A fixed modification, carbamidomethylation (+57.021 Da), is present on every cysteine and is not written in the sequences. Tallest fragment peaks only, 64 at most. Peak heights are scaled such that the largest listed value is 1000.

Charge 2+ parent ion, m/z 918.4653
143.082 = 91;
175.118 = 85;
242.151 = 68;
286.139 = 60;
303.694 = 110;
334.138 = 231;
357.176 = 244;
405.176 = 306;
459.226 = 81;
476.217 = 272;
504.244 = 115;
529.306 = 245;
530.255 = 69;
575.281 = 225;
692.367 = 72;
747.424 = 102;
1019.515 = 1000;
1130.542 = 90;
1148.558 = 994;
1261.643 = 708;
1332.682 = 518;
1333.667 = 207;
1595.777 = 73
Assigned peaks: 175.118 (y1); 529.306 (y5); 692.367 (y6); 1019.515 (y9); 1148.558 (y10); 1261.643 (y11); 1332.682 (y12); 143.082 (b2); 242.151 (b3); 357.176 (b4); 504.244 (b5); 575.281 (b6); 1130.542 (y10-H2O); 286.139 (int(AVD)); 334.138 (int(DFA)); 405.176 (int(YGPS))
Peptide call: AAVDFALETPEYGPSLR [99%]
Modifications: none
Molecular formula: C83H126N20O27
Calculated mass: 1834.9101 Da
Error: +3.2 ppm
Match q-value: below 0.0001
Protein match: UTP--glucose-1-phosphate uridylyltransferase (RAM_42685, A0A9R0UDE3)
Precursor neutral mass: 1834.916 Da

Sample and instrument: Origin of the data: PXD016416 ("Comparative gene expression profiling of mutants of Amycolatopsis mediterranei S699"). Sample organism: Amycolatopsis mediterranei S699. Enzyme used for proteolysis: trypsin. Data were collected on Q Exactive.